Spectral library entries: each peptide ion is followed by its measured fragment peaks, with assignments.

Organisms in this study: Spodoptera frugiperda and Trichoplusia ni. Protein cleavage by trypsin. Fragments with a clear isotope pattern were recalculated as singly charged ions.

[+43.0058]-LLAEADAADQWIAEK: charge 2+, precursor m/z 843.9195
120.081	10	?
129.102	26	a1+
147.112	15	y1+
157.097	46	b1+
197.943	10	?
201.086	23	int. AE
211.322	12	?
253.296	11	?
270.182	100	b2+
314.171	21	int. LAE
341.219	63	b3+
347.192	54	y3+
371.053	12	?
437.187	12	?
460.277	23	y4+
470.265	21	b4+
889.432	22	y7+
951.924	12	?
960.466	18	y8+
960.912	14	?
961.478	20	?
1031.517	20	y9+
1217.584	48	y11+
Chance of being right: 0.90